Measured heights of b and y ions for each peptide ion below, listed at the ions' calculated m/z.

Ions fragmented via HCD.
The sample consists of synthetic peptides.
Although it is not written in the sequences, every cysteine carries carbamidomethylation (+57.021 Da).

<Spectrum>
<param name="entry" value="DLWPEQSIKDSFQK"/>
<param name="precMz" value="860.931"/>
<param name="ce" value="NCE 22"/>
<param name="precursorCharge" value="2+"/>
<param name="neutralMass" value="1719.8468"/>
<ms2>
<peak m_z="415.198" ab="8" annotation="b_3"/>
<peak m_z="653.836" ab="100" annotation="y_11++"/>
<peak m_z="746.875" ab="33" annotation="y_12++"/>
<peak m_z="803.417" ab="8" annotation="y_13++"/>
<peak m_z="1306.664" ab="42" annotation="y_11"/>
</ms2>
</Spectrum>

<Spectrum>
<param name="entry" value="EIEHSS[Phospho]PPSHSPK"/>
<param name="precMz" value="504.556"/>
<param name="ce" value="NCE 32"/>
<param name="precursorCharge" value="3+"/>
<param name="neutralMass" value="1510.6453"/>
<ms2>
<peak m_z="147.113" ab="24" annotation="y_1"/>
<peak m_z="234.632" ab="10" annotation="y_4++"/>
<peak m_z="243.134" ab="12" annotation="b_2"/>
<peak m_z="244.166" ab="43" annotation="y_2"/>
<peak m_z="326.674" ab="22" annotation="y_6++"/>
<peak m_z="331.198" ab="30" annotation="y_3"/>
<peak m_z="375.201" ab="100" annotation="y_7++"/>
<peak m_z="468.257" ab="17" annotation="y_4"/>
<peak m_z="555.289" ab="42" annotation="y_5"/>
<peak m_z="570.745" ab="24" annotation="y_10++"/>
<peak m_z="652.341" ab="95" annotation="y_6"/>
<peak m_z="749.394" ab="36" annotation="y_7"/>
</ms2>
</Spectrum>

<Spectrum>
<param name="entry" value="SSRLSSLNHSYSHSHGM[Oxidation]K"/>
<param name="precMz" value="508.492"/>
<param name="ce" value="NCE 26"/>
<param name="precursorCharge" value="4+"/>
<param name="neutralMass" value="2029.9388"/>
<ms2>
<peak m_z="147.113" ab="9" annotation="y_1"/>
<peak m_z="244.618" ab="9" annotation="y_4++"/>
<peak m_z="288.134" ab="39" annotation="y_5++"/>
<peak m_z="331.172" ab="3" annotation="b_3"/>
<peak m_z="351.170" ab="15" annotation="y_3"/>
<peak m_z="356.663" ab="3" annotation="y_6++"/>
<peak m_z="396.173" ab="45" annotation="y_10+++"/>
<peak m_z="423.227" ab="3" annotation="b_8++"/>
<peak m_z="434.188" ab="18" annotation="y_11+++"/>
<peak m_z="481.711" ab="12" annotation="y_8++"/>
<peak m_z="486.236" ab="30" annotation="b_13+++"/>
<peak m_z="488.229" ab="100" annotation="y_4"/>
<peak m_z="491.757" ab="39" annotation="b_9++"/>
<peak m_z="515.246" ab="21" annotation="b_14+++"/>
<peak m_z="525.227" ab="79" annotation="y_9++"/>
<peak m_z="535.273" ab="18" annotation="b_10++"/>
<peak m_z="560.933" ab="3" annotation="b_15+++"/>
<peak m_z="575.261" ab="27" annotation="y_5"/>
<peak m_z="579.940" ab="9" annotation="b_16+++"/>
<peak m_z="593.757" ab="64" annotation="y_10++"/>
<peak m_z="616.805" ab="3" annotation="b_11++"/>
<peak m_z="618.321" ab="30" annotation="b_6"/>
<peak m_z="628.952" ab="42" annotation="b_17+++"/>
<peak m_z="650.778" ab="27" annotation="y_11++"/>
<peak m_z="660.321" ab="27" annotation="b_12++"/>
<peak m_z="728.850" ab="18" annotation="b_13++"/>
<peak m_z="731.405" ab="33" annotation="b_7"/>
<peak m_z="772.366" ab="3" annotation="b_14++"/>
<peak m_z="845.448" ab="55" annotation="b_8"/>
</ms2>
</Spectrum>

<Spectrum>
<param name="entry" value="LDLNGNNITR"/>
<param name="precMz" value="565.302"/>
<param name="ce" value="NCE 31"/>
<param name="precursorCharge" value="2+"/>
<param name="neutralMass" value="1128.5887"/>
<ms2>
<peak m_z="175.119" ab="13" annotation="y_1"/>
<peak m_z="229.118" ab="52" annotation="b_2"/>
<peak m_z="276.167" ab="23" annotation="y_2"/>
<peak m_z="342.202" ab="6" annotation="b_3"/>
<peak m_z="389.251" ab="9" annotation="y_3"/>
<peak m_z="394.704" ab="3" annotation="y_7++"/>
<peak m_z="451.246" ab="6" annotation="y_8++"/>
<peak m_z="456.245" ab="3" annotation="b_4"/>
<peak m_z="503.294" ab="14" annotation="y_4"/>
<peak m_z="617.337" ab="15" annotation="y_5"/>
<peak m_z="674.358" ab="82" annotation="y_6"/>
<peak m_z="788.401" ab="100" annotation="y_7"/>
<peak m_z="901.485" ab="45" annotation="y_8"/>
<peak m_z="1016.512" ab="34" annotation="y_9"/>
</ms2>
</Spectrum>

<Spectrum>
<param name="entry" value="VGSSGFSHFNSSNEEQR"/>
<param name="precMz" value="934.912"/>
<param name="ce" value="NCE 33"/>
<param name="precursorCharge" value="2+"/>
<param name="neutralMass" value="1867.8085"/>
<ms2>
<peak m_z="157.097" ab="5" annotation="b_2"/>
<peak m_z="175.119" ab="23" annotation="y_1"/>
<peak m_z="244.129" ab="4" annotation="b_3"/>
<peak m_z="303.178" ab="38" annotation="y_2"/>
<peak m_z="331.161" ab="1" annotation="b_4"/>
<peak m_z="388.183" ab="3" annotation="b_5"/>
<peak m_z="432.220" ab="16" annotation="y_3"/>
<peak m_z="535.251" ab="3" annotation="b_6"/>
<peak m_z="561.263" ab="9" annotation="y_4"/>
<peak m_z="622.283" ab="3" annotation="b_7"/>
<peak m_z="624.274" ab="34" annotation="y_10++"/>
<peak m_z="667.790" ab="19" annotation="y_11++"/>
<peak m_z="675.306" ab="11" annotation="y_5"/>
<peak m_z="741.324" ab="28" annotation="y_12++"/>
<peak m_z="759.342" ab="31" annotation="b_8"/>
<peak m_z="762.338" ab="23" annotation="y_6"/>
<peak m_z="769.835" ab="23" annotation="y_13++"/>
<peak m_z="813.351" ab="22" annotation="y_14++"/>
<peak m_z="847.856" ab="6" annotation="b_16++"/>
<peak m_z="849.370" ab="41" annotation="y_7"/>
<peak m_z="856.867" ab="26" annotation="y_15++"/>
<peak m_z="885.377" ab="32" annotation="y_16++"/>
<peak m_z="906.410" ab="24" annotation="b_9"/>
<peak m_z="963.413" ab="89" annotation="y_8"/>
<peak m_z="1020.453" ab="15" annotation="b_10"/>
<peak m_z="1107.485" ab="5" annotation="b_11"/>
<peak m_z="1110.481" ab="100" annotation="y_9"/>
<peak m_z="1247.540" ab="53" annotation="y_10"/>
<peak m_z="1334.572" ab="51" annotation="y_11"/>
<peak m_z="1437.603" ab="6" annotation="b_14"/>
<peak m_z="1481.640" ab="7" annotation="y_12"/>
<peak m_z="1538.662" ab="9" annotation="y_13"/>
<peak m_z="1566.646" ab="8" annotation="b_15"/>
<peak m_z="1625.694" ab="2" annotation="y_14"/>
<peak m_z="1694.704" ab="4" annotation="b_16"/>
</ms2>
</Spectrum>

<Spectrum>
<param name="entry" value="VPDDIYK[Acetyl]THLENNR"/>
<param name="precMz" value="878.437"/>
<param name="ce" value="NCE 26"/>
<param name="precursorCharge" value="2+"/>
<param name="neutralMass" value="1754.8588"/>
<ms2>
<peak m_z="175.119" ab="3" annotation="y_1"/>
<peak m_z="289.162" ab="4" annotation="y_2"/>
<peak m_z="312.155" ab="3" annotation="b_3"/>
<peak m_z="403.205" ab="11" annotation="y_3"/>
<peak m_z="427.182" ab="20" annotation="b_4"/>
<peak m_z="527.275" ab="3" annotation="y_8++"/>
<peak m_z="532.247" ab="22" annotation="y_4"/>
<peak m_z="540.266" ab="15" annotation="b_5"/>
<peak m_z="608.807" ab="11" annotation="y_9++"/>
<peak m_z="645.331" ab="17" annotation="y_5"/>
<peak m_z="665.349" ab="22" annotation="y_10++"/>
<peak m_z="703.330" ab="5" annotation="b_6"/>
<peak m_z="722.863" ab="24" annotation="y_11++"/>
<peak m_z="780.376" ab="15" annotation="y_12++"/>
<peak m_z="782.390" ab="31" annotation="y_6"/>
<peak m_z="828.902" ab="100" annotation="y_13++"/>
<peak m_z="873.435" ab="4" annotation="b_7"/>
<peak m_z="883.438" ab="46" annotation="y_7"/>
<peak m_z="1053.544" ab="32" annotation="y_8"/>
<peak m_z="1111.542" ab="4" annotation="b_9"/>
<peak m_z="1216.607" ab="48" annotation="y_9"/>
<peak m_z="1224.626" ab="5" annotation="b_10"/>
<peak m_z="1329.691" ab="10" annotation="y_10"/>
<peak m_z="1559.745" ab="8" annotation="y_12"/>
</ms2>
</Spectrum>

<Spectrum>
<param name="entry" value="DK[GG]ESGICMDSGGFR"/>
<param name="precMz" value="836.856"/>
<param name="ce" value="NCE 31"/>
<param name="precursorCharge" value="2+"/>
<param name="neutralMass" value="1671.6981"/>
<ms2>
<peak m_z="175.119" ab="11" annotation="y_1"/>
<peak m_z="358.172" ab="22" annotation="b_2"/>
<peak m_z="436.230" ab="7" annotation="y_4"/>
<peak m_z="487.215" ab="39" annotation="b_3"/>
<peak m_z="523.262" ab="41" annotation="y_5"/>
<peak m_z="574.247" ab="11" annotation="b_4"/>
<peak m_z="631.268" ab="7" annotation="b_5"/>
<peak m_z="638.289" ab="20" annotation="y_6"/>
<peak m_z="744.352" ab="12" annotation="b_6"/>
<peak m_z="769.330" ab="27" annotation="y_7"/>
<peak m_z="929.360" ab="87" annotation="y_8"/>
<peak m_z="1042.444" ab="25" annotation="y_9"/>
<peak m_z="1099.466" ab="60" annotation="y_10"/>
<peak m_z="1186.498" ab="100" annotation="y_11"/>
<peak m_z="1315.541" ab="73" annotation="y_12"/>
</ms2>
</Spectrum>

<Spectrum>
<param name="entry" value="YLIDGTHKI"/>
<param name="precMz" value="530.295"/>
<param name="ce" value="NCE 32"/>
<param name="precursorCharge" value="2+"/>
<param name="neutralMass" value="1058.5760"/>
<ms2>
<peak m_z="132.102" ab="28" annotation="y_1"/>
<peak m_z="260.197" ab="12" annotation="y_2"/>
<peak m_z="277.155" ab="76" annotation="b_2"/>
<peak m_z="392.222" ab="12" annotation="y_7++"/>
<peak m_z="397.256" ab="22" annotation="y_3"/>
<peak m_z="448.764" ab="8" annotation="y_8++"/>
<peak m_z="464.748" ab="15" annotation="b_8++"/>
<peak m_z="555.325" ab="31" annotation="y_5"/>
<peak m_z="670.352" ab="68" annotation="y_6"/>
<peak m_z="783.436" ab="100" annotation="y_7"/>
<peak m_z="896.520" ab="19" annotation="y_8"/>
</ms2>
</Spectrum>

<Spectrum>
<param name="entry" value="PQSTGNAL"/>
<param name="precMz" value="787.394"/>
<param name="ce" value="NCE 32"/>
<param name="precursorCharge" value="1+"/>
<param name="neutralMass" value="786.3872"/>
<ms2>
<peak m_z="226.119" ab="100" annotation="b_2"/>
<peak m_z="313.151" ab="53" annotation="b_3"/>
<peak m_z="414.198" ab="8" annotation="b_4"/>
<peak m_z="475.251" ab="6" annotation="y_5"/>
<peak m_z="562.283" ab="17" annotation="y_6"/>
<peak m_z="585.263" ab="26" annotation="b_6"/>
<peak m_z="656.300" ab="33" annotation="b_7"/>
<peak m_z="690.342" ab="6" annotation="y_7"/>
</ms2>
</Spectrum>

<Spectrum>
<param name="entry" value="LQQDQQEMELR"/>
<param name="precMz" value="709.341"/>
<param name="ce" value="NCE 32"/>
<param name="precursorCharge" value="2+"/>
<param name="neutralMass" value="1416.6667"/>
<ms2>
<peak m_z="175.119" ab="35" annotation="y_1"/>
<peak m_z="242.150" ab="61" annotation="b_2"/>
<peak m_z="288.203" ab="33" annotation="y_2"/>
<peak m_z="417.246" ab="19" annotation="y_3"/>
<peak m_z="548.286" ab="23" annotation="y_4"/>
<peak m_z="677.329" ab="28" annotation="y_5"/>
<peak m_z="805.387" ab="21" annotation="y_6"/>
<peak m_z="933.446" ab="41" annotation="y_7"/>
<peak m_z="1048.473" ab="64" annotation="y_8"/>
<peak m_z="1176.531" ab="100" annotation="y_9"/>
</ms2>
</Spectrum>

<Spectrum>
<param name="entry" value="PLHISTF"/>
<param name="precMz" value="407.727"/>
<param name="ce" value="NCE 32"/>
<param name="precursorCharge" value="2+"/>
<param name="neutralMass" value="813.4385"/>
<ms2>
<peak m_z="166.086" ab="100" annotation="y_1"/>
<peak m_z="267.134" ab="18" annotation="y_2"/>
<peak m_z="274.663" ab="15" annotation="b_5++"/>
<peak m_z="348.203" ab="69" annotation="b_3"/>
<peak m_z="461.287" ab="11" annotation="b_4"/>
<peak m_z="548.319" ab="8" annotation="b_5"/>
<peak m_z="649.367" ab="3" annotation="b_6"/>
</ms2>
</Spectrum>

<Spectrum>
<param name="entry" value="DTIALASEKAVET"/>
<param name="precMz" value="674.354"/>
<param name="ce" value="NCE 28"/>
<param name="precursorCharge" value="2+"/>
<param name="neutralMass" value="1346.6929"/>
<ms2>
<peak m_z="120.066" ab="30" annotation="y_1"/>
<peak m_z="217.082" ab="22" annotation="b_2"/>
<peak m_z="249.108" ab="20" annotation="y_2"/>
<peak m_z="330.166" ab="52" annotation="b_3"/>
<peak m_z="348.177" ab="3" annotation="y_3"/>
<peak m_z="401.203" ab="100" annotation="b_4"/>
<peak m_z="465.251" ab="8" annotation="b_9++"/>
<peak m_z="474.256" ab="1" annotation="y_9++"/>
<peak m_z="500.769" ab="9" annotation="b_10++"/>
<peak m_z="514.287" ab="28" annotation="b_5"/>
<peak m_z="547.309" ab="11" annotation="y_5"/>
<peak m_z="550.303" ab="1" annotation="b_11++"/>
<peak m_z="566.316" ab="2" annotation="y_11++"/>
<peak m_z="585.324" ab="21" annotation="b_6"/>
<peak m_z="614.825" ab="1" annotation="b_12++"/>
<peak m_z="672.356" ab="6" annotation="b_7"/>
<peak m_z="676.351" ab="12" annotation="y_6"/>
<peak m_z="763.383" ab="43" annotation="y_7"/>
<peak m_z="801.399" ab="3" annotation="b_8"/>
<peak m_z="834.420" ab="64" annotation="y_8"/>
<peak m_z="929.494" ab="12" annotation="b_9"/>
<peak m_z="947.504" ab="37" annotation="y_9"/>
<peak m_z="1000.531" ab="54" annotation="b_10"/>
<peak m_z="1018.542" ab="37" annotation="y_10"/>
<peak m_z="1099.599" ab="54" annotation="b_11"/>
<peak m_z="1131.626" ab="3" annotation="y_11"/>
<peak m_z="1228.642" ab="12" annotation="b_12"/>
</ms2>
</Spectrum>

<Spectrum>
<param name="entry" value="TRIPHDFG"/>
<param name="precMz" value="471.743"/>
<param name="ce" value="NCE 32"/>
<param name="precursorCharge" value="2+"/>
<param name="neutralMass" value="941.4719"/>
<ms2>
<peak m_z="223.108" ab="6" annotation="y_2"/>
<peak m_z="258.156" ab="11" annotation="b_2"/>
<peak m_z="303.180" ab="30" annotation="b_5++"/>
<peak m_z="360.693" ab="100" annotation="b_6++"/>
<peak m_z="371.240" ab="16" annotation="b_3"/>
<peak m_z="434.227" ab="5" annotation="b_7++"/>
<peak m_z="468.293" ab="11" annotation="b_4"/>
<peak m_z="475.194" ab="4" annotation="y_4"/>
<peak m_z="572.246" ab="4" annotation="y_5"/>
<peak m_z="605.352" ab="14" annotation="b_5"/>
<peak m_z="720.379" ab="11" annotation="b_6"/>
</ms2>
</Spectrum>

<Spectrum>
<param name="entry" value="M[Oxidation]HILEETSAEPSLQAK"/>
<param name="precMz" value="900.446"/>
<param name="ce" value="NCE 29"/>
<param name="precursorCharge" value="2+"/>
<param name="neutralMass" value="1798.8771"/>
<ms2>
<peak m_z="218.150" ab="12" annotation="y_2"/>
<peak m_z="285.102" ab="81" annotation="b_2"/>
<peak m_z="346.208" ab="12" annotation="y_3"/>
<peak m_z="398.186" ab="100" annotation="b_3"/>
<peak m_z="511.270" ab="19" annotation="b_4"/>
<peak m_z="640.312" ab="19" annotation="b_5"/>
<peak m_z="643.377" ab="88" annotation="y_6"/>
<peak m_z="769.355" ab="19" annotation="b_6"/>
<peak m_z="772.420" ab="12" annotation="y_7"/>
<peak m_z="826.928" ab="12" annotation="y_15++"/>
<peak m_z="843.457" ab="12" annotation="y_8"/>
<peak m_z="930.489" ab="19" annotation="y_9"/>
<peak m_z="1031.537" ab="31" annotation="y_10"/>
<peak m_z="1157.514" ab="38" annotation="b_10"/>
<peak m_z="1160.579" ab="25" annotation="y_11"/>
<peak m_z="1289.622" ab="38" annotation="y_12"/>
<peak m_z="1402.706" ab="75" annotation="y_13"/>
<peak m_z="1515.790" ab="31" annotation="y_14"/>
</ms2>
</Spectrum>